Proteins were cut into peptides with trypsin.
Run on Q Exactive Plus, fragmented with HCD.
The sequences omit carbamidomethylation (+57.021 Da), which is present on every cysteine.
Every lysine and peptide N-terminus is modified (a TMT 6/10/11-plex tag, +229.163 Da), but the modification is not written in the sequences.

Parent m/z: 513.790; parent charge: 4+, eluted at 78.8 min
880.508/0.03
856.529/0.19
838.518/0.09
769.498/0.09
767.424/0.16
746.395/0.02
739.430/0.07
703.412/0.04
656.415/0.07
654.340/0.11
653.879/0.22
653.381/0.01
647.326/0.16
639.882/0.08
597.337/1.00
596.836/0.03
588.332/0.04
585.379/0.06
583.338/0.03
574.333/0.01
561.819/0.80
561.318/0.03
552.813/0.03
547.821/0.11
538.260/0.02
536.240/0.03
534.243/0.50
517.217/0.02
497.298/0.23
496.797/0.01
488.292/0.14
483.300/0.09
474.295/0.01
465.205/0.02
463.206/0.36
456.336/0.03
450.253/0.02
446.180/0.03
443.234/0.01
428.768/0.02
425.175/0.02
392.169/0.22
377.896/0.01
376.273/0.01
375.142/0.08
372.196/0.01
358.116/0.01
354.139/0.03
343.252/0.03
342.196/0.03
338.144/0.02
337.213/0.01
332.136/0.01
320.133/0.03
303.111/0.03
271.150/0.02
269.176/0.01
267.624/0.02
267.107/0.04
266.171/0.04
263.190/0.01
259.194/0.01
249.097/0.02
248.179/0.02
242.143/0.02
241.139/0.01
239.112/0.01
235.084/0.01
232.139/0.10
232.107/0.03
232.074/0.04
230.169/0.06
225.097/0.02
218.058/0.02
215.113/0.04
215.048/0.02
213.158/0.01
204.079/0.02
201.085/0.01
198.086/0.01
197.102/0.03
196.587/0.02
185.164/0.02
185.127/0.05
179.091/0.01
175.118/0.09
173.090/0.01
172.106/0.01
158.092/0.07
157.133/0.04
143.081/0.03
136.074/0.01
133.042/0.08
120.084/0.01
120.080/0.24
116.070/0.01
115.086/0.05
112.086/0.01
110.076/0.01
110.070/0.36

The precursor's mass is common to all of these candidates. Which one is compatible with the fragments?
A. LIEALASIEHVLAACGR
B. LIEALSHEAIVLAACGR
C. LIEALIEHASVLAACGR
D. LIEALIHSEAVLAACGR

Result: B, LIEALSHEAIVLAACGR.

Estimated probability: 99%
Peak labels:
immonium H	110.07
immonium R-NH3	112.09
internal-AA-CO	115.09
immonium C(cam)	133.04
internal-AA	143.08
internal-AL-CO	157.13
y1-NH3	158.09
internal-EA-CO	173.09
y1	175.12
internal-AL	185.13
internal-IV-CO	185.16
y3 2+	196.59
internal-SH-CO	197.10
internal-EA	201.09
internal-AC-CO	204.08
internal-IV	213.16
y2-NH3	215.11
internal-CG	218.06
internal-SH	225.10
tag ion	230.17
internal-AC	232.07
y4 2+	232.11
y2	232.14
internal-HE-CO	239.11
internal-HE-H2O	249.10
internal-HE	267.11
y5 2+	267.62
internal-AAC	303.11
internal-HEA-H2O	320.13
internal-HEA	338.14
b1	343.25
internal-SHE	354.14
y3-NH3	375.14
y3	392.17
internal-SHEA	425.18
y4-NH3	446.18
b2	456.34
y4	463.21
b7-H2O 2+	488.29
b7 2+	497.30
y5-NH3	517.22
y5	534.24
b8-H2O 2+	552.81
b8 2+	561.82
b3	585.38
b9-H2O 2+	588.33
b9 2+	597.34
y6	647.33
b10 2+	653.88
b4	656.42
b11 2+	703.41
y7	746.40
b5	769.50
b6-H2O	838.52
b6	856.53